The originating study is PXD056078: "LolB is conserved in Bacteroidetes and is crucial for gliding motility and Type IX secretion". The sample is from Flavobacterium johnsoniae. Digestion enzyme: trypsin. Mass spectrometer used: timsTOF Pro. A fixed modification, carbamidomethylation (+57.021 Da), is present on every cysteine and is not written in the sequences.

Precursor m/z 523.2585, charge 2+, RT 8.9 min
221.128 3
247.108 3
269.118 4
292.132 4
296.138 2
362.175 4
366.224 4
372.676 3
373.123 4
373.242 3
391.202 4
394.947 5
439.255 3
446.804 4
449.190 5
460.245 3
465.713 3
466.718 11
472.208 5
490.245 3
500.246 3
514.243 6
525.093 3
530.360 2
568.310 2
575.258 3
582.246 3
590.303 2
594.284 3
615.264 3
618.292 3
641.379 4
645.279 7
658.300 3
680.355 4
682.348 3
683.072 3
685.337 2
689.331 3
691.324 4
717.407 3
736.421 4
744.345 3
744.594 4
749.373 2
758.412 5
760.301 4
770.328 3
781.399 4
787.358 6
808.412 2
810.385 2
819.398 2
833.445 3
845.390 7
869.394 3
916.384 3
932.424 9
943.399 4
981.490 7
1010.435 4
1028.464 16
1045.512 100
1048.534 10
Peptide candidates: {"LSTVM[Oxidation]HADR": 0.90}
Modified residues: oxidation on M5
Molecular formula: C42H72N14O15S
Precursor error: +0.2 ppm
Intensity explained: 43%
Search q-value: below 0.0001
Order not shown by the fragments: M5-H6, A7-R9
Assignments:
372.676: y6 2+
466.718: y8 2+
514.243: parent-H2O 2+
645.279: y5
685.337: b6
744.345: y6
781.399: y7-CH4SO
845.390: y7
932.424: y8
1045.512: parent